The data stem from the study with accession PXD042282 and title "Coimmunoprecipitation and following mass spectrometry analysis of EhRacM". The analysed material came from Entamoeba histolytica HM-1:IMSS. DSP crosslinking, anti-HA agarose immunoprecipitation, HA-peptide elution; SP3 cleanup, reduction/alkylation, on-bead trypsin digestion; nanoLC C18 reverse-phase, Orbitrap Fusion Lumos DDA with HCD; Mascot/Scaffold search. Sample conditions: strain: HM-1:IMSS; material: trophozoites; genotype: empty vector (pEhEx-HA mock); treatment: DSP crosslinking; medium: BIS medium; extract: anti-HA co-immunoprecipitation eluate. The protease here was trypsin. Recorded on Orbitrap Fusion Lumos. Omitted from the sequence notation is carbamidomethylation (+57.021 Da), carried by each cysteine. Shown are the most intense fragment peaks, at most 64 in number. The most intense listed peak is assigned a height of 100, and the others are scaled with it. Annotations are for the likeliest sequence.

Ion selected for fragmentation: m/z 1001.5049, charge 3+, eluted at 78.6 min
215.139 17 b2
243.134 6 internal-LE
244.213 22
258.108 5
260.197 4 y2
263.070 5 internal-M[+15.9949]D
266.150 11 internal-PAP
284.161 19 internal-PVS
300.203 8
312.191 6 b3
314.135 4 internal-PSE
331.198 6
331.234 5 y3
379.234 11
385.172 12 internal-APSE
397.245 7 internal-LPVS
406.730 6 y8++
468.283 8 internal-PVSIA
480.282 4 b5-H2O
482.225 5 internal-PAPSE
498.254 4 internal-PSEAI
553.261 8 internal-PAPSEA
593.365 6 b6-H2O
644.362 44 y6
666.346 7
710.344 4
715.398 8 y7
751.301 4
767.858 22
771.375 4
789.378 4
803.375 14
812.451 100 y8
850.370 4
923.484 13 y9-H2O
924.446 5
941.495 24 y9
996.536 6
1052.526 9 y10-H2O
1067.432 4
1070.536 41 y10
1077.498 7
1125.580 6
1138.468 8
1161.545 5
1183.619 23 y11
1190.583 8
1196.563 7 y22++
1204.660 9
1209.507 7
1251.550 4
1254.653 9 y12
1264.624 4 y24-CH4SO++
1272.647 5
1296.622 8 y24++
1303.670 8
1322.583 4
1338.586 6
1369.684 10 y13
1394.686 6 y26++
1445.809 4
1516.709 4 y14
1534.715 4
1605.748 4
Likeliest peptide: TLPVSIAGDKLDEFM[+15.9949]DALEEPAPSEAIK - 99%
Mods: oxidation on M15 | Error: +2.9 ppm | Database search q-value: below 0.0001 | Taxon: Entamoeba histolytica | Measured neutral mass: 3001.493 Da | Stretches of unproven order: T1-L2, S5-I6, A7-F14, P23-E25, I27-K28